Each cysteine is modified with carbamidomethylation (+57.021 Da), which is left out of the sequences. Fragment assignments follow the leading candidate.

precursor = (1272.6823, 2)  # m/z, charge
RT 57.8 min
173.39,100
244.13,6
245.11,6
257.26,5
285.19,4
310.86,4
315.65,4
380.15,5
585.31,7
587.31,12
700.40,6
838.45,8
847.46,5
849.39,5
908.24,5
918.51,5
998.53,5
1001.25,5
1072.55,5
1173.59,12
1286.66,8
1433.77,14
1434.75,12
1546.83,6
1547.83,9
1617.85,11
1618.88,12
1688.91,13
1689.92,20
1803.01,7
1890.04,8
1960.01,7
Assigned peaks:
  245.11 y2
  587.31 y5
  700.40 y6
  1072.55 y10
  1173.59 y11
  1286.66 y12
  1433.77 y13
  1546.83 y14
  1617.85 y15
  1688.91 y16
  585.31 b6
  998.53 b11
  838.45 b9-H2O
  1547.83 y14 isotope
  1689.92 y16 isotope
Putative IDs:
1. SALQNAASIAALFLTTEAAIVDKPE (confidence 0.90)
Elemental formula: C113H186N28O38
Theoretical neutral mass: 2543.3483 Da
Precursor mass error: +0.7 ppm
Matched intensity: 41%
Protein match: Chaperonin GroEL (groL2, A0A0D8FWT3)
Organism: Ferrimicrobium acidiphilum
Measured neutral mass: 2543.350 Da
Peptide ends: one end was not made by the enzyme
Residues whose order the peaks leave open: S1-A6, A7-I9, T16-A19, V21-K23, P24-E25

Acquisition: Sample source (organism): Ferrimicrobium acidiphilum DSM 19497. Recorded for this sample: run type: fraction series; strain: DSM 19497; material: cells; fraction: basic reverse phase fraction 06. Digestion was done with trypsin. The fragmentation method was HCD, and the measurements were made on Orbitrap Fusion.